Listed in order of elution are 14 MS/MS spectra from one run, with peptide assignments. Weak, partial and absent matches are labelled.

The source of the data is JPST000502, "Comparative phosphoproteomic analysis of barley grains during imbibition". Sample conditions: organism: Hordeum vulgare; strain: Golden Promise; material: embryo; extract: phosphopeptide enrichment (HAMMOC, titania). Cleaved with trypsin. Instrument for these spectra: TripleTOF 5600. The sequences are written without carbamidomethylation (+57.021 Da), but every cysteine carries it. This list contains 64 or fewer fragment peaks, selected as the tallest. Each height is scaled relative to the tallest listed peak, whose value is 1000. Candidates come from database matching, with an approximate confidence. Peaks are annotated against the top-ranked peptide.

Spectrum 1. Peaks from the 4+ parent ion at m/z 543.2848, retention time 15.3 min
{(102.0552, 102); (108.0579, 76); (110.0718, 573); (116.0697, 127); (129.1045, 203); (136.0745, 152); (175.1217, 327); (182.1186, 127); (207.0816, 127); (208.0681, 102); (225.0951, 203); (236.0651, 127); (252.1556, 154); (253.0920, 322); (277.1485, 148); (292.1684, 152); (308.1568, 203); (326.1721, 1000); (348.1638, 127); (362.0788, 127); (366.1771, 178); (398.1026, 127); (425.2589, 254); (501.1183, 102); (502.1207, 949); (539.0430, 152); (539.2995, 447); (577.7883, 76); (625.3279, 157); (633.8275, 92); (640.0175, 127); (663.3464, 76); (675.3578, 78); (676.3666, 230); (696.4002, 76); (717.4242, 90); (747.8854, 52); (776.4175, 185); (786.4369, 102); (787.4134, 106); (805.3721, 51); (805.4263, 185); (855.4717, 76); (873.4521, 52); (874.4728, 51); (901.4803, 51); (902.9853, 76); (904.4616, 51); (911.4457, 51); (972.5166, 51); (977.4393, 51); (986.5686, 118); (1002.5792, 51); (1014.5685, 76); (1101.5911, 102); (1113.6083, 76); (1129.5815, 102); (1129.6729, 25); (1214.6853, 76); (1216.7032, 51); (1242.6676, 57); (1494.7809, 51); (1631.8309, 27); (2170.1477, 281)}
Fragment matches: 175.12 is y1, 425.26 is y3, 539.30 is y4, 676.37 is y5, 904.46 is y7, 902.99 is y14 2+, 640.02 is y15 3+, 253.09 is b2, 366.18 is b3, 633.83 is b10 2+, 1494.78 is b12, 747.89 is b12 2+, 1631.83 is b13, 348.16 is b3-H2O, 225.10 is a2, 102.06 is E immonium, 110.07 is H immonium, 136.07 is Y immonium
Putative peptide: DHLYLEREPLVEHNIHR, probable, 90%
PTMs: none; Calculated monoisotopic mass: 2169.1079 Da; Precursor error: +1.0 ppm; Matched intensity: 34%; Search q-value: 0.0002; Order not shown by the fragments: D1-H2, Y4-L10, V11-E12, I15-H16

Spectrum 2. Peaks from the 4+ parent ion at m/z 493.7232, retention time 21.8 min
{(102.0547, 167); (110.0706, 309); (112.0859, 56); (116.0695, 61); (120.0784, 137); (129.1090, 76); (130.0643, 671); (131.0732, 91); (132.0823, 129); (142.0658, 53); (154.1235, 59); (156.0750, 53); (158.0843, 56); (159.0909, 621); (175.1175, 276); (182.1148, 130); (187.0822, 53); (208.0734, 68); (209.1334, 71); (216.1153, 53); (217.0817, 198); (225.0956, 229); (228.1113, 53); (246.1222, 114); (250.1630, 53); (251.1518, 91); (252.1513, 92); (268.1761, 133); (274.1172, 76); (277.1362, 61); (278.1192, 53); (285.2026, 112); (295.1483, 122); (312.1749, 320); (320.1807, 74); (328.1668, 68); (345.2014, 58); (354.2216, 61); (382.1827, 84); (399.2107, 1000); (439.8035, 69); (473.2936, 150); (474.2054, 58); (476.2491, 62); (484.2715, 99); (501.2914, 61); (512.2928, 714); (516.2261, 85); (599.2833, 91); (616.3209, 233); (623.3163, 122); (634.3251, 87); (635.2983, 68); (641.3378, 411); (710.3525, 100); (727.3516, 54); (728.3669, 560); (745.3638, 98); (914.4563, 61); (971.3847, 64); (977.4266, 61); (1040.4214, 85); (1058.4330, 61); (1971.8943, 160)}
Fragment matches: 175.12 is y1, 312.17 is y2, 399.21 is y3, 512.29 is y4, 641.34 is y5, 728.37 is y6, 914.46 is y7, 285.20 is b2, 971.38 is b7, 1058.43 is b8, 295.15 is y2-NH3, 382.18 is y3-NH3, 623.32 is y5-H2O, 710.35 is y6-H2O, 268.18 is b2-NH3, 354.22 is b3-H3PO4, 501.29 is b4-H3PO4, 251.15 is b4-H3PO4 2+, 616.32 is b5-H3PO4, 745.36 is b6-H3PO4, 1040.42 is b8-H2O, 217.08 is int SE, 225.10 is int SH, 246.12 is int SW-CO, 274.12 is int SW, 102.05 is E immonium, 110.07 is H immonium, 112.09 is R-NH3 immonium, 120.08 is F immonium, 159.09 is W immonium
Putative peptide: KRS[Phospho]FDEQSWSELSHR, secure, 99%
PTMs: phosphorylation on S3; Calculated monoisotopic mass: 1970.8636 Da; Precursor error: +0.0 ppm; Matched intensity: 68%; Order not shown by the fragments: K1-R2, S3-Q7

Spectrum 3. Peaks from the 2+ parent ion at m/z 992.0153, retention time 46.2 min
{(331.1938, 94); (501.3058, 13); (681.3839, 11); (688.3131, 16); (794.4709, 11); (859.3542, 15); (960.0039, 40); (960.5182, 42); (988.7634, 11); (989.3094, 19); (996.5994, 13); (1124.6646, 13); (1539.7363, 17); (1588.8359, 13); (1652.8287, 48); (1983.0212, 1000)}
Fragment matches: 331.19 is y3, 501.31 is y5, 1124.66 is y11, 859.35 is b9, 1539.74 is b16, 1652.83 is b17, 1983.02 is prec
Putative peptide: [Gln->pyro-Glu]-QQTSGM[Oxidation]GGIKPDLVAGIPSK, uncertain, 60%

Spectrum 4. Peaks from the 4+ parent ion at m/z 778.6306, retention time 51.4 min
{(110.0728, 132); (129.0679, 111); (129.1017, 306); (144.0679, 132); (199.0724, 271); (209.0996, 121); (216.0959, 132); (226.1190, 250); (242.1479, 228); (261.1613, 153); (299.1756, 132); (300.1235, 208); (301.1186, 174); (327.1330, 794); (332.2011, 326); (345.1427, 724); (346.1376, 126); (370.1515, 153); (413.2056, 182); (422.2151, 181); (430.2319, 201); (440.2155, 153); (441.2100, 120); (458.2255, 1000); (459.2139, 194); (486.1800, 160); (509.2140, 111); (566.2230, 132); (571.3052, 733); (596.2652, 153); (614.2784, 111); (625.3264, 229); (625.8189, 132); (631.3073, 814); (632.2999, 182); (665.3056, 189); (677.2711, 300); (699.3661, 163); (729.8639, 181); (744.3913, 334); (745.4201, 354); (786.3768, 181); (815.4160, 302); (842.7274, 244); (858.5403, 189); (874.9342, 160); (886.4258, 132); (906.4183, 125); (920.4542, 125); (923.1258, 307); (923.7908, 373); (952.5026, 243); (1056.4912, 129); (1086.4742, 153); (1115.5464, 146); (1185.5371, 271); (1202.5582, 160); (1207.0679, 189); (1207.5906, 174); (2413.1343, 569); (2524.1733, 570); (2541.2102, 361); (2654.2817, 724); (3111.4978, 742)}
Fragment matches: 631.31 is y6, 744.39 is y7, 815.42 is y8, 952.50 is y9, 1115.55 is y10, 1202.56 is y11, 874.93 is y15 2+, 2413.13 is y22, 1207.07 is y22 2+, 2541.21 is y23, 2654.28 is y24, 923.13 is y25 3+, 345.14 is b3, 458.23 is b4, 571.31 is b5, 699.37 is b6, 129.10 is y1-H2O, 614.28 is y6-NH3, 1185.54 is y11-NH3, 2524.17 is y23-NH3, 199.07 is b2-H2O, 327.13 is b3-H2O, 440.22 is b4-H2O, 430.23 is a4, 3111.50 is prec, 242.15 is int QL, 413.21 is int LPSD, 422.22 is int GQHV, 110.07 is H immonium
Putative peptide: DTQLLQGADGQHVYFVHSYHALPSDANK, probable, 90%
PTMs: none; Calculated monoisotopic mass: 3110.4846 Da; Precursor error: +2.8 ppm; Matched intensity: 64%; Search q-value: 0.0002; Order not shown by the fragments: D1-Q3, G7-V13, Y14-H17, P23-K28

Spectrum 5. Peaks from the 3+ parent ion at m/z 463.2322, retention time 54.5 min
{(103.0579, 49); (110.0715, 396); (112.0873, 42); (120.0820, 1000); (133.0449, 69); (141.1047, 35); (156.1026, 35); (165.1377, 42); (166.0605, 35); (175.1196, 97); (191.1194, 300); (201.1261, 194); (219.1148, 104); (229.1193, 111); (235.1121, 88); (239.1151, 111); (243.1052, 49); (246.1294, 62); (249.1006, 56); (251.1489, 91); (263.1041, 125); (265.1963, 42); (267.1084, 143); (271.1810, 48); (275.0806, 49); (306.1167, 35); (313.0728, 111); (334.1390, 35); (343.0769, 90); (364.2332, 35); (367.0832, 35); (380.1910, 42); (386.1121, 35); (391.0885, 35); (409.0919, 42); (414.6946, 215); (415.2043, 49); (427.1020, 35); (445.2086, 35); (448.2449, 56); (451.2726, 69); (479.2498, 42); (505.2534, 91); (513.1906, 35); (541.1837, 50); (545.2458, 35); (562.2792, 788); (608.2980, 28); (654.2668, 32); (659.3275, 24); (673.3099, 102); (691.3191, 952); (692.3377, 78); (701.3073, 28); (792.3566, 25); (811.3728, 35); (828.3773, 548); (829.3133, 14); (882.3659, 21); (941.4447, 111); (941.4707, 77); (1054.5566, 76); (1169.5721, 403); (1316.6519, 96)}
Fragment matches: 175.12 is y1, 505.25 is y4, 562.28 is y5, 691.32 is y6, 828.38 is y7, 414.69 is y7 2+, 941.47 is y8, 1054.56 is y9, 1169.57 is y10, 1316.65 is y11, 219.11 is b2, 334.14 is b3, 271.18 is y2-NH3, 545.25 is y5-NH3, 673.31 is y6-H2O, 191.12 is a2, 201.13 is int DL-CO, 229.12 is int DL, 239.12 is int HE-CO, 249.10 is int HE-H2O, 251.15 is int LH, 263.10 is int FD, 267.11 is int HE, 275.08 is int GGC, 364.23 is int LLH, 110.07 is H immonium, 112.09 is R-NH3 immonium, 120.08 is F immonium, 133.04 is C(cam) immonium
Putative peptide: AFDLLHEGGCLR, secure, 99%
PTMs: only the fixed ones; Calculated monoisotopic mass: 1386.6714 Da; Precursor error: +2.4 ppm; Matched intensity: 80%; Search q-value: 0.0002; Order not shown by the fragments: G9-L11

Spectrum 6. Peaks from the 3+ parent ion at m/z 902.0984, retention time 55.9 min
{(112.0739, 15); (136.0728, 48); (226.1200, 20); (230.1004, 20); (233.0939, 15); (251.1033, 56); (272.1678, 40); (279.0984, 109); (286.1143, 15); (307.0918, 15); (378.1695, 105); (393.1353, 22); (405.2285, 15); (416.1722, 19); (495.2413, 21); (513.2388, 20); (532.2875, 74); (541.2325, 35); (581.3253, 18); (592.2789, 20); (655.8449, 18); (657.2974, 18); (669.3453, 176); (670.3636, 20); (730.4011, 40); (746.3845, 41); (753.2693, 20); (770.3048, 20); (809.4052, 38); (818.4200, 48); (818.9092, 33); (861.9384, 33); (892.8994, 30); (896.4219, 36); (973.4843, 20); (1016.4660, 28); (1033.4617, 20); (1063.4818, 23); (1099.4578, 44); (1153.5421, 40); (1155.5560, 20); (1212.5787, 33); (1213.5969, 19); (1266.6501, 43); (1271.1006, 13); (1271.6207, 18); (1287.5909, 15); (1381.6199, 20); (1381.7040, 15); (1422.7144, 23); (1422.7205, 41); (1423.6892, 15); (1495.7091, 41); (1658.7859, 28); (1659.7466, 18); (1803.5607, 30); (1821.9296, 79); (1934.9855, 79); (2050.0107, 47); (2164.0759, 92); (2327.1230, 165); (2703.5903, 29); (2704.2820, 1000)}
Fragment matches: 272.17 is y2, 532.29 is y4, 669.35 is y5, 1212.58 is y11, 1422.71 is y13, 818.42 is y15 2+, 1821.93 is y17, 1934.99 is y18, 2050.01 is y19, 2164.08 is y20, 2327.12 is y21, 1213.60 is y22 2+, 1271.10 is y23 2+, 279.10 is b2, 378.17 is b3, 541.23 is b4, 770.30 is b6, 809.41 is y15-H2O 2+, 1155.56 is y21-NH3 2+, 753.27 is b6-NH3, 251.10 is a2, 513.24 is a4, 896.42 is prec-NH3 3+, 2704.28 is prec, 136.07 is Y immonium
Putative peptide: YDVYNDLGEGRPILGGNSDHPYPR, secure, 98%
PTMs: none; Calculated monoisotopic mass: 2703.2677 Da; Precursor error: +2.1 ppm; Matched intensity: 72%; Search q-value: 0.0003; Order not shown by the fragments: G8-E9, G10-R11, P12-I13, L14-D19, P21-Y22, P23-R24

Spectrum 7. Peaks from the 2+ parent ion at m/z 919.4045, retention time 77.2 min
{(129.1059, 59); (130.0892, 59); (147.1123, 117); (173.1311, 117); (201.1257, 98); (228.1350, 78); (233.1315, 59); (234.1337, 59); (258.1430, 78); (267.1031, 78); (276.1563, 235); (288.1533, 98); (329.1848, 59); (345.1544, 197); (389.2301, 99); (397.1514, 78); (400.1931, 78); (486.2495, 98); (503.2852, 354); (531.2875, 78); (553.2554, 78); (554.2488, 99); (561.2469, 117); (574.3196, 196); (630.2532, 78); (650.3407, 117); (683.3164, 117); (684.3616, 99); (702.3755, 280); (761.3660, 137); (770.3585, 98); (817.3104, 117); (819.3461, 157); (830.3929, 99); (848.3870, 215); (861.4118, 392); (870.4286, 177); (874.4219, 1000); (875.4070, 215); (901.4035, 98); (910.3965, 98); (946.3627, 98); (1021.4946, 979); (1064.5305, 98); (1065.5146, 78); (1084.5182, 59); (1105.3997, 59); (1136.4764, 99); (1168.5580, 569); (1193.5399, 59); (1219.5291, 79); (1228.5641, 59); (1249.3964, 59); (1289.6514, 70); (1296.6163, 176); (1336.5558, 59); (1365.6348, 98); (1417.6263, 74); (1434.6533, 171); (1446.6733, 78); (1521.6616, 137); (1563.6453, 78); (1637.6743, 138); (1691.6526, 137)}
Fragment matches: 147.11 is y1, 276.16 is y2, 503.29 is y4, 574.32 is y5, 702.38 is y6, 874.42 is y8, 1021.49 is y9, 1168.56 is y10, 1296.62 is y11, 1637.67 is y14, 819.35 is y14 2+, 201.13 is b2, 288.15 is b3, 817.31 is b7, 258.14 is y2-H2O, 486.25 is y4-NH3, 684.36 is y6-H2O, 1365.63 is y12-H3PO4, 683.32 is y12-H3PO4 2+, 770.36 is y14-H3PO4 2+, 946.36 is b8-H2O, 173.13 is a2, 870.43 is prec-H3PO4 2+, 910.40 is prec-H2O 2+, 228.14 is int NL
Putative peptide: SISSS[Phospho]QFFGDQANLEK, uncertain, 60%; SISS[Phospho]SQFFGDQANLEK, outside chance, 35%
Same sequence; the site is what is uncertain.

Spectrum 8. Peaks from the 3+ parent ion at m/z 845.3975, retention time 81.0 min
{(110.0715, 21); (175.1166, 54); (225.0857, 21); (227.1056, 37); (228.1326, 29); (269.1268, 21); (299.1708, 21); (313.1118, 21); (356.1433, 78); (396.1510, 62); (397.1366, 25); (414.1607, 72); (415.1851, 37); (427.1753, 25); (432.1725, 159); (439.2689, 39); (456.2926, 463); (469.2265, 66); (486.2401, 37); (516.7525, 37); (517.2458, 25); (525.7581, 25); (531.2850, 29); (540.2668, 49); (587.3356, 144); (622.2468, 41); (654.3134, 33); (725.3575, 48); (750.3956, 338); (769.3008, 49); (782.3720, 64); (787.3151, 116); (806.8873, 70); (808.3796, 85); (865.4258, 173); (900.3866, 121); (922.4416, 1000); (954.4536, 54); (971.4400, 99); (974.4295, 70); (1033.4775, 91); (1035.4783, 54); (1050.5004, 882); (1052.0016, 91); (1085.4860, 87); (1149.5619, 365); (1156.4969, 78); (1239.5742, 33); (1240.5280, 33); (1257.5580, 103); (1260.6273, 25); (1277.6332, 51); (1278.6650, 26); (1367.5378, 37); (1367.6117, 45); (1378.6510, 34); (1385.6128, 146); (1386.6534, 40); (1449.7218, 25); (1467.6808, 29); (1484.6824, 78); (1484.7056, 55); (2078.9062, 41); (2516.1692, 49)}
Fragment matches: 175.12 is y1, 456.29 is y4, 587.34 is y5, 750.40 is y6, 865.43 is y7, 922.44 is y8, 1050.50 is y9, 525.76 is y9 2+, 1149.56 is y10, 1277.63 is y11, 1378.65 is y12, 1449.72 is y13, 725.36 is y13 2+, 782.37 is y14 2+, 1052.00 is y19 2+, 432.17 is b5, 787.32 is b8, 900.39 is b9, 971.44 is b10, 1085.49 is b11, 1156.50 is b12, 1257.56 is b13, 1385.61 is b14, 1484.68 is b15, 2078.91 is b20, 439.27 is y4-NH3, 1033.48 is y9-NH3, 516.75 is y9-H2O 2+, 517.25 is y9-NH3 2+, 1260.63 is y11-NH3, 313.11 is b4-H2O, 414.16 is b5-H2O, 769.30 is b8-H2O, 1240.53 is b13-NH3, 1367.61 is b14-H2O, 1467.68 is b15-NH3, 228.13 is int QV, 299.17 is int LAN, 356.14 is int PEE, 415.19 is int STPE, 469.23 is int PEEL, 540.27 is int PEELA
Putative peptide: AGDSTPEELANATQVQGDYMPIAR, secure, 99%
PTMs: none; Calculated monoisotopic mass: 2533.1755 Da; Precursor error: -1.9 ppm; Matched intensity: 86%; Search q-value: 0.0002; Order not shown by the fragments: A1-T5, P6-E8, P21-A23

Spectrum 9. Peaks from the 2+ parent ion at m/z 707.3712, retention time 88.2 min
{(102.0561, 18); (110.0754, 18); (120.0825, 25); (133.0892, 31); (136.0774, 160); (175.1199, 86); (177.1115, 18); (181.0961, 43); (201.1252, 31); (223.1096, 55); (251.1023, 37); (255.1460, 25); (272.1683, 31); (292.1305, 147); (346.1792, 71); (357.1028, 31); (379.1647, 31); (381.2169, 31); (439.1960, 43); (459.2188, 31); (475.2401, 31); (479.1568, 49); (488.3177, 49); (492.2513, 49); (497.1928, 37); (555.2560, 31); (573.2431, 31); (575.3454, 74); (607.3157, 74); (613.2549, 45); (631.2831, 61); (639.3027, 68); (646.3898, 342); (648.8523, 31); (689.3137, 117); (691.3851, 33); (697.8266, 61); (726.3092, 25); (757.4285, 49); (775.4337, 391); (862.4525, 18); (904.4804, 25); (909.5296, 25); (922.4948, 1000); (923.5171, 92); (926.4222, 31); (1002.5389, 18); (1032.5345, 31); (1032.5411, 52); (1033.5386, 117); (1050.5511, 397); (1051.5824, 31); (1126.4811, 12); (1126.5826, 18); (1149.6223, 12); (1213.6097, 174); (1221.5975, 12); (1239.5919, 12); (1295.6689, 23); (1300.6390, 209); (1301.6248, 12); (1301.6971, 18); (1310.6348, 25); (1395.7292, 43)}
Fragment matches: 175.12 is y1, 488.32 is y4, 575.35 is y5, 646.39 is y6, 775.43 is y7, 922.49 is y8, 1050.55 is y9, 1213.61 is y10, 607.32 is y10 2+, 1300.64 is y11, 201.13 is b2, 492.25 is b4, 639.30 is b5, 926.42 is b8, 757.43 is y7-H2O, 904.48 is y8-H2O, 1032.54 is y9-H2O, 1033.54 is y9-NH3, 346.18 is b3-H2O, 1221.60 is b11-H2O, 251.10 is int SY, 292.13 is int YQ, 439.20 is int YQF, 102.06 is E immonium, 120.08 is F immonium, 136.08 is Y immonium
Putative peptide: ISYQFEASSLLR, secure, 99%
PTMs: none; Calculated monoisotopic mass: 1412.7300 Da; Precursor error: -1.5 ppm; Matched intensity: 74%; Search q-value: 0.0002; Order not shown by the fragments: S9-L11

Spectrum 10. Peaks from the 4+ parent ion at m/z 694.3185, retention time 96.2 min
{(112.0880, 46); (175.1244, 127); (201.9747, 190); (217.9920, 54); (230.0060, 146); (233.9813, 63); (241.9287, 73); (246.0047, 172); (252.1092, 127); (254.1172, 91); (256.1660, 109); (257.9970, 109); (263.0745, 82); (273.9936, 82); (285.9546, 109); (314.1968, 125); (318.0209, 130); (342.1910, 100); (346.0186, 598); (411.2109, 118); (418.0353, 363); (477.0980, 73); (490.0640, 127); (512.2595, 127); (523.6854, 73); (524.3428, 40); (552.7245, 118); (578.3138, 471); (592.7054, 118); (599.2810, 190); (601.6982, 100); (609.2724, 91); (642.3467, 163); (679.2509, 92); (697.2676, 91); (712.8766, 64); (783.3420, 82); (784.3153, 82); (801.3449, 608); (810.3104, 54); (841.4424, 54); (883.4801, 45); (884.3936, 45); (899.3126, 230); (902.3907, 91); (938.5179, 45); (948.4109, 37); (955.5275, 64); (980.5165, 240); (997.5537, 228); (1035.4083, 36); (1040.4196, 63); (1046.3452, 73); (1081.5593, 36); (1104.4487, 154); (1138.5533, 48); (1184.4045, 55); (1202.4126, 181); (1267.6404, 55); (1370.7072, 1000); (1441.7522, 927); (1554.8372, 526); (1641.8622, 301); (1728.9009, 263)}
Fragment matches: 997.55 is y9, 578.31 is y11 2+, 642.35 is y12 2+, 1370.71 is y13, 1441.75 is y14, 1554.84 is y15, 1641.86 is y16, 1728.90 is y17, 342.19 is b3, 697.27 is b6, 899.31 is b8, 1046.35 is b9, 523.69 is b9 2+, 810.31 is b15 2+, 883.48 is y8-NH3, 980.52 is y9-NH3, 1081.56 is y10-NH3, 712.88 is y14-NH3 2+, 411.21 is b4-H3PO4, 512.26 is b5-H3PO4, 599.28 is b6-H3PO4, 679.25 is b6-H2O, 801.34 is b8-H3PO4, 1035.41 is b10-H3PO4, 1202.41 is b11-H2O, 314.20 is a3, 112.09 is R-NH3 immonium
Putative peptide: RNAS[Phospho]TSSDM[Oxidation]SSLASQGTPSNSAPLRR, favoured, 75%; RNASTS[Phospho]SDM[Oxidation]SSLASQGTPSNSAPLRR, outside chance, 10%; RNAST[Phospho]SSDM[Oxidation]SSLASQGTPSNSAPLRR, outside chance, 10%
Same sequence; the site is what is uncertain.

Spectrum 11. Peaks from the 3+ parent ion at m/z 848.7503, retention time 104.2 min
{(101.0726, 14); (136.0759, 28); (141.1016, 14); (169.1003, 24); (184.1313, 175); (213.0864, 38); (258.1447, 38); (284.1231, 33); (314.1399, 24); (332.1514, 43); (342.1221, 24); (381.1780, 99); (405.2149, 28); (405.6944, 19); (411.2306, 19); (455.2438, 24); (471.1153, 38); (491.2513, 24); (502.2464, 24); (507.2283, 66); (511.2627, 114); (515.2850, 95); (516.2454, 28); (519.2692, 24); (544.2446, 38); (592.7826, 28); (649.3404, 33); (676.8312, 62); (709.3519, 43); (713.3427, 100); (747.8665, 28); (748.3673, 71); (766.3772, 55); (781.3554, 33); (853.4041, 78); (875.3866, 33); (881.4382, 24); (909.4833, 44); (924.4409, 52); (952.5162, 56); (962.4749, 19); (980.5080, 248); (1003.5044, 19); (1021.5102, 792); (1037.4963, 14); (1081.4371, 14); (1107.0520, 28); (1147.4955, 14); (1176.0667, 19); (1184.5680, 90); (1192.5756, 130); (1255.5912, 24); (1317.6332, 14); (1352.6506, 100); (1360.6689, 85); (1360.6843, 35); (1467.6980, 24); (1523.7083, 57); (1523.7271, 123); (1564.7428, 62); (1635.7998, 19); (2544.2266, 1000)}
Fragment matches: 515.29 is y5, 258.14 is y5 2+, 709.35 is y7, 766.38 is y8, 853.40 is y9, 924.44 is y10, 1021.51 is y11, 511.26 is y11 2+, 1184.57 is y12, 592.78 is y12 2+, 1255.59 is y13, 1352.65 is y14, 676.83 is y14 2+, 1467.70 is y15, 1564.74 is y16, 1635.80 is y17, 1107.05 is y24 2+, 332.15 is b3, 713.34 is b8, 909.48 is b10, 455.24 is b10 2+, 980.51 is b11, 1192.58 is b13, 1360.67 is b15, 1523.73 is b16, 748.37 is y8-H2O, 1003.50 is y11-H2O, 502.25 is y11-H2O 2+, 314.14 is b3-H2O, 952.52 is a11, 2544.23 is prec, 213.09 is int PD, 284.12 is int APD, 381.18 is int APDP, 507.23 is int PASGGH, 136.08 is Y immonium
Putative peptide: GHHGPVGAPVAPDPAYPASGGHPAAEK, secure, 99%
PTMs: none; Calculated monoisotopic mass: 2543.2306 Da; Precursor error: -0.6 ppm; Matched intensity: 83%; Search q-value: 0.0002; Order not shown by the fragments: G1-H3, G4-A8, P9-V10, G21-H22, P23-K27

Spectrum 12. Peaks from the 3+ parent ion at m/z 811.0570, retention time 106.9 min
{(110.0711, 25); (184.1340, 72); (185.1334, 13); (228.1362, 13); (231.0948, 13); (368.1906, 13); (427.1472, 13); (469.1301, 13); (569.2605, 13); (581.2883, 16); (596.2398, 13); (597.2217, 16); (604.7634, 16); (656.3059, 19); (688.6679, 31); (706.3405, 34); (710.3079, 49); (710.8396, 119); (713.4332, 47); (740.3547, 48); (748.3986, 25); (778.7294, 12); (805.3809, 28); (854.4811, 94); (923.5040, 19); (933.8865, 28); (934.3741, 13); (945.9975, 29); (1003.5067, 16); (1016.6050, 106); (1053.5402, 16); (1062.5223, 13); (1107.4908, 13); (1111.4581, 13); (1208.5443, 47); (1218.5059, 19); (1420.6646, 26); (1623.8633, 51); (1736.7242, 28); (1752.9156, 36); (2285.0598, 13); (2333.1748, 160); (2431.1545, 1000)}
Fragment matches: 854.48 is y8, 228.14 is b2, 710.31 is b6, 656.31 is b12 2+, 1107.49 is b20 2+, 2285.06 is b21, 923.50 is y9-H3PO4, 1623.86 is y16-H3PO4, 1752.92 is y17-H3PO4, 1053.54 is y20-H3PO4 2+, 569.26 is b11-H2O 2+, 740.35 is b14-H3PO4 2+, 805.38 is prec-NH3 3+, 2431.15 is prec, 110.07 is H immonium
Putative peptide: LNTDHEGPFGSRVS[Phospho]PNRPATAK, probable, 90%
PTMs: phosphorylation on S14; Calculated monoisotopic mass: 2430.1441 Da; Precursor error: +2.1 ppm; Matched intensity: 60%; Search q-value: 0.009; Order not shown by the fragments: L1-N2, T3-E6, G7-R12, V13-S14, P15-T20

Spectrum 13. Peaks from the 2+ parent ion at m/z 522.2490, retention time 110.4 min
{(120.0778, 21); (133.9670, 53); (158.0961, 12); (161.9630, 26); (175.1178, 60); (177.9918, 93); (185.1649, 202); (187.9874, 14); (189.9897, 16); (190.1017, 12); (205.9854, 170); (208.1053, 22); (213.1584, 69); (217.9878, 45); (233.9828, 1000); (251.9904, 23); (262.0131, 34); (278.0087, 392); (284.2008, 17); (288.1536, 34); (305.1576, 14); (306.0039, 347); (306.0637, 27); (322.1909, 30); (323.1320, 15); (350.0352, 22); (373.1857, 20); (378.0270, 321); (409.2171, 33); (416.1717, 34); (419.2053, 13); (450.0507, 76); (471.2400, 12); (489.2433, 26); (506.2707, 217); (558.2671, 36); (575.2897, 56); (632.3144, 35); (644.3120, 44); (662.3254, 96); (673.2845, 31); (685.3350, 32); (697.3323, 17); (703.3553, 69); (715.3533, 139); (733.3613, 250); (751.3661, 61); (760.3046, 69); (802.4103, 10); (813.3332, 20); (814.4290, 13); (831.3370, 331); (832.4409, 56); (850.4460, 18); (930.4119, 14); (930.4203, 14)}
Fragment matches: 175.12 is y1, 322.19 is y2, 409.22 is y3, 506.27 is y4, 760.30 is y6, 831.34 is y7, 416.17 is y7 2+, 930.41 is y8, 213.16 is b2, 284.20 is b3, 305.16 is y2-NH3, 489.24 is y4-NH3, 575.29 is y5-H3PO4, 288.15 is y5-H3PO4 2+, 662.33 is y6-H3PO4, 733.36 is y7-H3PO4, 813.33 is y7-H2O, 832.44 is y8-H3PO4, 185.16 is a2
Putative peptide: LVASS[Phospho]PSFR, probable, 95%
PTMs: phosphorylation on S5; Calculated monoisotopic mass: 1042.4849 Da; Precursor error: -1.4 ppm; Matched intensity: 33%; Order not shown by the fragments: S4-S5

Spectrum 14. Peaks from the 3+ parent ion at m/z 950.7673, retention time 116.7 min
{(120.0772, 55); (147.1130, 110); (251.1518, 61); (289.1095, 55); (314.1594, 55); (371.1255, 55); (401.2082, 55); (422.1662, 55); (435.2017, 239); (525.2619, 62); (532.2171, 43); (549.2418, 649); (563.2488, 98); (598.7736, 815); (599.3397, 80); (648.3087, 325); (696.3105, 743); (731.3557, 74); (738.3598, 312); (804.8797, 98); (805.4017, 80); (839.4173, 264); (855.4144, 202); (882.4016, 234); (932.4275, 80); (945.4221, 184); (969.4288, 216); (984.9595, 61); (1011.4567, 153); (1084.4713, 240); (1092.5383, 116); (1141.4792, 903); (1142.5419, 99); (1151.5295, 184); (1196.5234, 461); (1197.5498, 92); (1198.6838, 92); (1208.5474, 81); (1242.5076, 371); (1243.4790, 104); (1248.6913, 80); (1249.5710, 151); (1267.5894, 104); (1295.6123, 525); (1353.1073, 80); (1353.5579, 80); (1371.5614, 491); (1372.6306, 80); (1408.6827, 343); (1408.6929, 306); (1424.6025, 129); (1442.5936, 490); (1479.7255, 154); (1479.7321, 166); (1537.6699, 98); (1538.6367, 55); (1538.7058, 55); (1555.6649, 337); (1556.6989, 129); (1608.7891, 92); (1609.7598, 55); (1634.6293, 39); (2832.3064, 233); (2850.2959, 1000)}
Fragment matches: 147.11 is y1, 435.20 is y3, 549.24 is y4, 696.31 is y5, 882.40 is y6, 969.43 is y7, 1084.47 is y8, 1141.48 is y9, 1242.51 is y10, 1371.56 is y11, 1442.59 is y12, 1555.66 is y13, 251.15 is b2, 738.36 is b6, 839.42 is b7, 1011.46 is b9, 563.25 is b10 2+, 1196.52 is b11, 598.77 is b11 2+, 1295.61 is b12, 648.31 is b12 2+, 1408.69 is b13, 1479.73 is b14, 1608.79 is b15, 804.88 is b15 2+, 855.41 is b16 2+, 984.96 is b19 2+, 1151.53 is b21 2+, 1208.55 is b22 2+, 532.22 is y4-NH3, 1353.56 is y11-H2O, 1424.60 is y12-H2O, 1537.67 is y13-H2O, 1538.64 is y13-NH3, 731.36 is b14-H2O 2+, 932.43 is b18-H2O 2+, 1142.54 is b21-H2O 2+, 2850.30 is prec
Putative peptide: HIQDMLTGDNAVLAETGDSWFNCQK, secure, 99%
PTMs: only the fixed ones; Calculated monoisotopic mass: 2849.2749 Da; Precursor error: +1.8 ppm; Matched intensity: 80%; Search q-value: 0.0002; Order not shown by the fragments: H1-I2, Q3-L6, G8-D9, C23-Q24